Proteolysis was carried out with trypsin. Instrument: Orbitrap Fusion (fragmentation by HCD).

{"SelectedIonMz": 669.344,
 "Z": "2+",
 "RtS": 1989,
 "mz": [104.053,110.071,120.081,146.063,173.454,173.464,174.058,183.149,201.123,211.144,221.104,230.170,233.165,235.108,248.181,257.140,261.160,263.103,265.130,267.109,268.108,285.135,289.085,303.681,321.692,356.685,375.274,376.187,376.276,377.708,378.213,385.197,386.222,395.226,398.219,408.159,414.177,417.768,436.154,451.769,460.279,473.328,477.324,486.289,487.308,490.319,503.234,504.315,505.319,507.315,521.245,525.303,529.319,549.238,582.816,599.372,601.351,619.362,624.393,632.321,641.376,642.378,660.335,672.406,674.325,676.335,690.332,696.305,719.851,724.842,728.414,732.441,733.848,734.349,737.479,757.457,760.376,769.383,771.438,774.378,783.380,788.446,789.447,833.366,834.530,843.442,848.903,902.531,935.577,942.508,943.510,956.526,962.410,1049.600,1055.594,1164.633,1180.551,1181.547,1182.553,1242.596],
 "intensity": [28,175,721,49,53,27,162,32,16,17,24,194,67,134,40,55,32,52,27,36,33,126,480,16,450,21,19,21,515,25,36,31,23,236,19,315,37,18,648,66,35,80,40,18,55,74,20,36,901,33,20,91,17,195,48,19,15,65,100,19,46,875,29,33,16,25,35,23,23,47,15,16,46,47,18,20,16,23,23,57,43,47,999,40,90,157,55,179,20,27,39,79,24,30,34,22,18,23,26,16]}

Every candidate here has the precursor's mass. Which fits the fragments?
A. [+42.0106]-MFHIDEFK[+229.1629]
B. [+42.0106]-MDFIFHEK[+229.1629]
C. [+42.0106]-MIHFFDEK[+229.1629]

Which one? B, [+42.0106]-MDFIFHEK[+229.1629].

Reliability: near certain
Peak annotations:
imm M: 104.053
imm H: 110.071
imm F: 120.081
a1: 146.063
b1: 174.058
whole tag: 230.170
int FI-CO: 233.165
int DF-CO: 235.108
int FH-CO: 257.140
int FI: 261.160
int DF: 263.103
int HE: 267.109
int FH: 285.135
b2: 289.085
int DFI: 376.187
y1: 376.276
y4-H2O++: 386.222
y4++: 395.226
int IFH: 398.219
a3: 408.159
int FHE: 414.177
b3: 436.154
y5++: 451.769
y2-H2O: 487.308
y2: 505.319
a4: 521.245
y6++: 525.303
b4: 549.238
y7++: 582.816
y3: 642.378
parent-H2O++: 660.335
b5: 696.305
y4-H2O: 771.438
y4: 789.447
b6: 833.366
y5: 902.531
b7: 962.410
y6: 1049.600
y7: 1164.633